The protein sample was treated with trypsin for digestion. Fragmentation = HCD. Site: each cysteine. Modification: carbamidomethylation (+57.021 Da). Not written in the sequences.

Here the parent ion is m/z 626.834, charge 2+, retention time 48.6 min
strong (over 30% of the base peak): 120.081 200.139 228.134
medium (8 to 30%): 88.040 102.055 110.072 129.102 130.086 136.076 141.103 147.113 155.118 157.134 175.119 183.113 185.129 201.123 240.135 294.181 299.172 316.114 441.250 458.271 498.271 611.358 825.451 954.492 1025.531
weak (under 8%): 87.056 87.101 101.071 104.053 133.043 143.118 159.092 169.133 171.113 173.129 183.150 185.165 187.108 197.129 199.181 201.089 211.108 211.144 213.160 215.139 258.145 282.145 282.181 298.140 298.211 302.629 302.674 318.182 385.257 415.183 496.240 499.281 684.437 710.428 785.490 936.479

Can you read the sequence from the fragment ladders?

The precursor ion at m/z 626.834 carries charge 2+, so its neutral mass is 1251.653 Da.

y series from the C-terminal end, starting value H2O + H+ (19.018):
y1 147.113: +128.095 = K
y2 294.181: +147.068 = F
y3 441.250: +147.069 = F
y4 498.271: +57.021 = G
y5 611.358: +113.087 = L/I
y6 710.428: +99.070 = V
y7 825.451: +115.023 = D
y8 954.492: +129.041 = E
y9 1025.531: +71.039 = A
From the final y ion to the whole peptide (MH+): 227.13 = a gap, perhaps A + R, or L/I + N, or Q + V

The b ladder begins at 1.007 (a proton) and is read from the N-terminus:
b2 228.134: +227.127 = a gap, perhaps A + R, or L/I + N, or Q + V
b3 299.172: +71.038 = A

That gives [gap 227.127]AEDVLGFFK; these steps do not settle the rest. Each L may be isoleucine.

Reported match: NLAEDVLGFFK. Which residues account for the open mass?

227.127: NL, 227.127 by calculation
Its calculated mass is 1251.650 Da, and the precursor gives 1251.653.

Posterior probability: 99%
Ions assigned:
mz,ion
87.06,a1
88.04,imm(D)
102.06,imm(E)
120.08,imm(F)
129.10,y1-H2O
130.09,y1-NH3
143.12,internal LG-CO
147.11,y1
157.13,internal LA-CO
171.11,internal LG
185.13,internal LA
185.17,internal VL-CO
200.14,a2
201.09,internal AE
211.11,b2-NH3
213.16,internal VL
228.13,b2
282.15,b3-NH3
294.18,y2
299.17,b3
316.11,internal AED
318.18,internal LGF
415.18,internal AEDV
441.25,y3
498.27,y4
611.36,y5
710.43,y6
825.45,y7
936.48,y8-H2O
954.49,y8
1025.53,y9